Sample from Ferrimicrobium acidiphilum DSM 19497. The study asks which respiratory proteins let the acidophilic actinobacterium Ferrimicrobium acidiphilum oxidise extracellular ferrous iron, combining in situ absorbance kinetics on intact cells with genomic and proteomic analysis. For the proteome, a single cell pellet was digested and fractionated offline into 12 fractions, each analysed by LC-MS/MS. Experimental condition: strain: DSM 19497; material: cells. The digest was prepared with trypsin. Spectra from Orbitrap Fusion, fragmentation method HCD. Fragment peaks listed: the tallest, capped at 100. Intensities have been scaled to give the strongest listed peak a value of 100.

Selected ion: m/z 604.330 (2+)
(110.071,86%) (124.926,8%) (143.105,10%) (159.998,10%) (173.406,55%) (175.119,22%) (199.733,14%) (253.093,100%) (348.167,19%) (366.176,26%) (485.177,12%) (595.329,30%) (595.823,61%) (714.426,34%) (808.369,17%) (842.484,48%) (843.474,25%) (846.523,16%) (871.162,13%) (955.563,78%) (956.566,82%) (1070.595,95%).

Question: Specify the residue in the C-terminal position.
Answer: R, that is, arginine.

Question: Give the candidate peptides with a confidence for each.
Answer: HDLQQNALLR
Assignment confidence: secure, 99%
Also possible: none

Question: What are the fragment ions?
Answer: 253.093 -> b2, 1070.595 -> y9, 110.071 -> imm(H), 956.566 -> y8 13C, 955.563 -> y8, 595.823 -> p-17(2+), 842.484 -> y7, 714.426 -> y6, 595.329 -> p-18(2+), 366.176 -> b3, 175.119 -> y1, 348.167 -> b3-18

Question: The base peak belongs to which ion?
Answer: m/z 253.093 is identified as b2, representing the first 2 residues (HD), charge 1+.

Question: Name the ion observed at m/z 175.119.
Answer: The ion y1 accounts for m/z 175.119: the last residue (R), charge 1+.

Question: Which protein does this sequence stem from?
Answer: alanine--glyoxylate transaminase (davT2, A0A0D8FY66), residues 321 to 330.

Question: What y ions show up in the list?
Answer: y1, y6, y7, y8 and y9.